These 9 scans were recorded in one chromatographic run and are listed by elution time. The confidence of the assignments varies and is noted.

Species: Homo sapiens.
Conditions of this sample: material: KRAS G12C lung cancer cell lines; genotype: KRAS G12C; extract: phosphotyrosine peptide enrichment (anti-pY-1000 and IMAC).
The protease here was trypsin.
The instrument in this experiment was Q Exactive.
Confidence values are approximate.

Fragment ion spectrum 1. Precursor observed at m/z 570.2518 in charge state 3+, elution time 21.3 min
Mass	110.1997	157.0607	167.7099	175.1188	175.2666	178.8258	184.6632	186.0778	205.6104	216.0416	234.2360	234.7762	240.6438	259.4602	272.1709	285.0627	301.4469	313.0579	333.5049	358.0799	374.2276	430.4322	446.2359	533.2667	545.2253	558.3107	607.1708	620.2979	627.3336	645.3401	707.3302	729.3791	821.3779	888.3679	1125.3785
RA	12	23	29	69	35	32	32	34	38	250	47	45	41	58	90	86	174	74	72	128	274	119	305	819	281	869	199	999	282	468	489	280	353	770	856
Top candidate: [TMT6plex]-GSPSSY[Phospho]NSSSSSPR (98%)
Error: +1.8 ppm
Precursor neutral mass: 1707.734 Da
Explained peaks: y1+ 175.1188; immonium Y(ph) 216.0416; y2+ 272.1709; int. Y[Phospho]N 358.0799; b2+ 374.2276; y4+ 446.2359; y5+ 533.2667; b4+ 558.3107; y6+ 620.2979; b5-H2O+ 627.3336; b5+ 645.3401; y7+ 707.3302; y8+ 821.3779; b6+ 888.3679

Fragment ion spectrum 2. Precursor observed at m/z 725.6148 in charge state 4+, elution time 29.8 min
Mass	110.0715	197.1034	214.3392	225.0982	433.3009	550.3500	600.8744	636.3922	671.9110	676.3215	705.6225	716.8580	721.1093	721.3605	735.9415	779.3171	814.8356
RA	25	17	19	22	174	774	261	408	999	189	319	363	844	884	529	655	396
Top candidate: [TMT6plex]-AEDMY[Phospho]SAQSHQAATPPK[TMT6plex]DGK[TMT6plex] (90%)
Error: +3.8 ppm
Precursor neutral mass: 2898.430 Da
Explained peaks: immonium H 110.0715; int. SH-CO 197.1034; int. SH 225.0982; y2+ 433.3009; y6++ 550.3500; y7++ 600.8744; y8++ 636.3922; y9++ 671.9110; b4+ 676.3215; precursor-H2O++++ 721.1093; precursor-NH3++++ 721.3605; y10++ 735.9415; b11++ 779.3171; b12++ 814.8356

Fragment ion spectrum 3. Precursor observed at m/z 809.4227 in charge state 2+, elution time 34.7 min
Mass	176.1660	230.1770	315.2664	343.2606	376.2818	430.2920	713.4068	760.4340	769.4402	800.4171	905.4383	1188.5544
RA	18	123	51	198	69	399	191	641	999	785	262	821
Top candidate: [TMT6plex]-LSPGESAY[Phospho]QK[TMT6plex] (90%)
Error: +5.7 ppm
Precursor neutral mass: 1616.831 Da
Explained peaks: a1+ 315.2664; b1+ 343.2606; y1+ 376.2818; b2+ 430.2920; b5+ 713.4068; precursor-H3PO4++ 760.4340; precursor-H2O++ 800.4171; y5+ 905.4383; y8+ 1188.5544

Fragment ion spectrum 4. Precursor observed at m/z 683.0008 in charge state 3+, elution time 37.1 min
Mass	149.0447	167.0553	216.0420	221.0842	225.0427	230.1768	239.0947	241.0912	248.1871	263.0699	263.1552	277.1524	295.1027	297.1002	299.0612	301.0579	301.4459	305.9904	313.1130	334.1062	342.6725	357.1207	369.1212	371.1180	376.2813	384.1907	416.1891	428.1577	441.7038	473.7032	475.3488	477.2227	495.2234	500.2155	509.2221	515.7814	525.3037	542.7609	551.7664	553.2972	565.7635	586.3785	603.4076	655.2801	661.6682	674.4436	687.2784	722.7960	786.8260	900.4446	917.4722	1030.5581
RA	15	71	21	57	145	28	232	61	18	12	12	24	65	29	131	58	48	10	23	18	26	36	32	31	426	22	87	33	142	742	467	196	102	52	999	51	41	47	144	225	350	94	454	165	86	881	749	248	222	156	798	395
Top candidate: [TMT6plex]-EGHMM[Oxidation]DALY[Phospho]AQVK[TMT6plex] (90%); or [TMT6plex]-EGHM[Oxidation]MDALY[Phospho]AQVK[TMT6plex] (10%)
Error: +4.1 ppm
Precursor neutral mass: 2045.981 Da
Explained peaks, assuming the first: immonium Y(ph) 216.0420; int. M[Oxidation]D 263.0699; b3++ 277.1524; int. M[Oxidation]DA 334.1062; b4++ 342.6725; int. LY[Phospho] 357.1207; y1+ 376.2813; b5++ 416.1891; int. ALY[Phospho] 428.1577; b6++ 473.7032; y2+ 475.3488; b7-H2O++ 500.2155; b7++ 509.2221; y6++ 515.7814; a3+ 525.3037; b3+ 553.2972; b8++ 565.7635; y3-NH3+ 586.3785; y3+ 603.4076; precursor-CH4SO+++ 661.6682; y4+ 674.4436; b9++ 687.2784; b10++ 722.7960; b11++ 786.8260; y5-NH3+ 900.4446; y5+ 917.4722; y6+ 1030.5581

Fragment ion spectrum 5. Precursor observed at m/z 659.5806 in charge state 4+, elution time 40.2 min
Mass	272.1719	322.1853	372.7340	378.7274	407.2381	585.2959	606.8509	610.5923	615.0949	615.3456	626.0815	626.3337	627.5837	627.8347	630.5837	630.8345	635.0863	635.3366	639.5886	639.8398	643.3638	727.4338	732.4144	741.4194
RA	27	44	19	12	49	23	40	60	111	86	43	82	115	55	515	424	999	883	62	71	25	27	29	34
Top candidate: [TMT6plex]-LSSARPGGLGSSS[Phospho]LY[Phospho]GLGASRPR (40%); or [TMT6plex]-LSSARPGGLGSS[Phospho]SLY[Phospho]GLGASRPR (30%); or [TMT6plex]-LSSARPGGLGS[Phospho]SSLY[Phospho]GLGASRPR (10%)
Precursor neutral mass: 2634.293 Da
Explained peaks, assuming the first: y2+ 272.1719; y6++ 322.1853; b5++ 372.7340; y7++ 378.7274; y8++ 407.2381; y10++ 585.2959; b11++ 606.8509; y6-NH3+ 626.3337; precursor-H3PO4++++ 635.0863; precursor-H3PO4++++ iso1 635.3366; y6+ 643.3638; b5-NH3+ 727.4338; b14-H3PO4++ 741.4194

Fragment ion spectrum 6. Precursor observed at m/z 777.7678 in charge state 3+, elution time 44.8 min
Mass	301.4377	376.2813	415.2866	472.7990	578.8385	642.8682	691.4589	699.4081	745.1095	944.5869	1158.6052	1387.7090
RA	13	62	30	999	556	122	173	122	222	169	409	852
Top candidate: [TMT6plex]-ELK[TMT6plex]DPDQLY[Phospho]TTLK[TMT6plex] (99%)
Error: +3.1 ppm
Precursor neutral mass: 2330.282 Da
Explained peaks: y1+ 376.2813; b3++ 415.2866; b4++ 472.7990; b6++ 578.8385; b7++ 642.8682; y4+ 691.4589; b8++ 699.4081; precursor-H3PO4+++ 745.1095; b4+ 944.5869; y7-NH3+ 1158.6052; y9+ 1387.7090

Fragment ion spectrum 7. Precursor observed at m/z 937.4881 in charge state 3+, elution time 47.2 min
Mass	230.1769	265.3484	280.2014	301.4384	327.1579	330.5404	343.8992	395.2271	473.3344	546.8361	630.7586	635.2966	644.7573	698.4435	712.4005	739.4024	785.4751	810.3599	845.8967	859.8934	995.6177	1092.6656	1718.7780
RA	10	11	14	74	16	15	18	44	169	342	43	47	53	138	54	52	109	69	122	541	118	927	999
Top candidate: [TMT6plex]-MESMNRPY[Phospho]TSLVPPLSPQPK[TMT6plex] (85%)
Error: +4.0 ppm
Precursor neutral mass: 2809.442 Da
Explained peaks: int. PPLS 395.2271; y2+ 473.3344; y8++ 546.8361; y4+ 698.4435; y5+ 785.4751; b11++ 810.3599; b12++ 859.8934; y7+ 995.6177; y8+ 1092.6656; b12+ 1718.7780

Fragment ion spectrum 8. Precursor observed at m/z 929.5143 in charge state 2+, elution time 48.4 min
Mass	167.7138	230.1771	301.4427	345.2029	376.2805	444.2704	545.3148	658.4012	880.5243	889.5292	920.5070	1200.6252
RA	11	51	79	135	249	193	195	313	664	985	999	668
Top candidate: [TMT6plex]-DVTIGGSAPIY[Phospho]VK[TMT6plex] (90%)
Error: +4.6 ppm
Precursor neutral mass: 1857.014 Da
Explained peaks: b1+ 345.2029; y1+ 376.2805; b2+ 444.2704; b3+ 545.3148; b4+ 658.4012; precursor-H3PO4++ 880.5243; precursor-H2O++ 920.5070; y9+ 1200.6252

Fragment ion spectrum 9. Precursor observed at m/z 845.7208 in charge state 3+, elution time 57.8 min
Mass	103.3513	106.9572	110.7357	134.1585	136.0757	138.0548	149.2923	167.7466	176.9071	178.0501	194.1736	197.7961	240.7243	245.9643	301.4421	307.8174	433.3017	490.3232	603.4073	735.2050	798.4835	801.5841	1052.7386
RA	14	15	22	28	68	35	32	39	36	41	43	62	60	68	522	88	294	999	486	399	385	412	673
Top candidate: [TMT6plex]-FLEDDT[Phospho]SDPTY[Phospho]TSALGGK[TMT6plex] (10%); or [TMT6plex]-FLEDDTSDPTY[Phospho]T[Phospho]SALGGK[TMT6plex] (10%); or [TMT6plex]-FLEDDTS[Phospho]DPTY[Phospho]TSALGGK[TMT6plex] (10%); or [TMT6plex]-FLEDDTSDPTY[Phospho]TS[Phospho]ALGGK[TMT6plex] (5%)
Precursor neutral mass: 2534.141 Da
Explained peaks, assuming the first: immonium Y 136.0757; y2+ 433.3017; b2+ 490.3232; y4+ 603.4073